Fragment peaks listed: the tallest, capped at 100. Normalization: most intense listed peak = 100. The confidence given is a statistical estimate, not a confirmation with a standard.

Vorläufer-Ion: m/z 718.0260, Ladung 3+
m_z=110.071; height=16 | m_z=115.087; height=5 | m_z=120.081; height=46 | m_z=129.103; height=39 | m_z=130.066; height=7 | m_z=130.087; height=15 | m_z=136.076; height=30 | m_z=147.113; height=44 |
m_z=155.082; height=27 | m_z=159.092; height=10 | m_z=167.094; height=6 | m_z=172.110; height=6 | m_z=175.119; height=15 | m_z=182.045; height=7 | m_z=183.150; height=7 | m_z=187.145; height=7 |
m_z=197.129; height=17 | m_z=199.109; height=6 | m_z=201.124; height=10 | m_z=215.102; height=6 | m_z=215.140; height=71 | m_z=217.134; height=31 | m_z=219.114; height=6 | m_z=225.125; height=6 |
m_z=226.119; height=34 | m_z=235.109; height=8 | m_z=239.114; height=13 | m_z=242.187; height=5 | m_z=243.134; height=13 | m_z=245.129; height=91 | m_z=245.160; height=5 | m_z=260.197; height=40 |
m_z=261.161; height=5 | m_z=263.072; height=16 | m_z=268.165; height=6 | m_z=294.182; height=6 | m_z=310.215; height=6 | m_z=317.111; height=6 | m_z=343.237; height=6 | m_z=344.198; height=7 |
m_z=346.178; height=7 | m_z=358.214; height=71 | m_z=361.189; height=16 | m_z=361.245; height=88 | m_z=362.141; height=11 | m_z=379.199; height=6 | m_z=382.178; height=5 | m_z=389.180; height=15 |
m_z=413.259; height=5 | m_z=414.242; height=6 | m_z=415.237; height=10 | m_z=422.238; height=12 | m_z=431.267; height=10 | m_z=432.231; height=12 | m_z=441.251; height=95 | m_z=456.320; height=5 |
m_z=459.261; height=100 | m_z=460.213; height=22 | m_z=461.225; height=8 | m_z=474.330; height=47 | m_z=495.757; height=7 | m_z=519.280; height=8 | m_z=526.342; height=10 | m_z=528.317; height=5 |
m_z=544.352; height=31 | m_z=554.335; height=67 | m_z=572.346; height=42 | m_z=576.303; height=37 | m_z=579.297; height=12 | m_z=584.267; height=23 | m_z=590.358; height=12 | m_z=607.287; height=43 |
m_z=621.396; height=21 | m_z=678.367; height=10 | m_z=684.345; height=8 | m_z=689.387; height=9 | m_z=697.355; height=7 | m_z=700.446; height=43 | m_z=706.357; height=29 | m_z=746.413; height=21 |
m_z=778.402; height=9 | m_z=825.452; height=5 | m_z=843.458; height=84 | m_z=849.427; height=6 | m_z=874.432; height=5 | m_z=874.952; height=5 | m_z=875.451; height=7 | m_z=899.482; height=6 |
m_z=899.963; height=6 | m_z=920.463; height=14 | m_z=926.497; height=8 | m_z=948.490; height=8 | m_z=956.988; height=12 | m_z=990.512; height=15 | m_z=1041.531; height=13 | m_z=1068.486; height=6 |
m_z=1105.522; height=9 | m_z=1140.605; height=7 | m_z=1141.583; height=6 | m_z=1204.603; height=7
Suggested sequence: ELPGAYAFVVDM[Oxidation]PGLGSGDIK [0.99]
Mods: oxidation on M12
Theoretical neutral mass: 2151.0558 Da
Precursor error: +0.2 ppm
Explained intensity: 36%
Measured neutral mass: 2151.056 Da
Peaks accounted for: imm. F at 120.081, y1-H2O at 129.103, y1-NH3 at 130.087, imm. Y at 136.076, y1 at 147.113, a2 at 215.140, b2-H2O at 225.125, internal-PGA at 226.119, y2-H2O at 242.187, b2 at 243.134, y2 at 260.197, internal-LPG at 268.165, internal-GSGD at 317.111, internal-VDM[Oxidation] at 362.141, b4-H2O at 379.199, internal-YAF at 382.178, y4-H2O at 414.242, y9 2+ at 422.238, y10 2+ at 495.757, y5 at 519.280, y6 at 576.303, internal-PGAYAF at 607.287, b7-H2O at 684.345, y7 at 689.387, y8 at 746.413, y9-H2O at 825.452, y9 at 843.458, b8 at 849.427, y10-CH4SO at 926.497, b9 at 948.490, y10 at 990.512, y11-CH4SO at 1041.531, y11 at 1105.522, y12-CH4SO at 1140.605, y12 at 1204.603

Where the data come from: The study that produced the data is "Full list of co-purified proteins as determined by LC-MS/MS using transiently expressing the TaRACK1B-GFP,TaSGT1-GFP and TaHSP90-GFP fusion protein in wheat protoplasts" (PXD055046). The analysed material came from Triticum aestivum. Experimental condition: material: protoplasts; genotype: transient expression of TaSGT1-GFP; treatment: bait TaSGT1-GFP; time: 16 h after transfection; extract: immunoprecipitation eluate. Protease used: trypsin. The peptide ions were fragmented by HCD.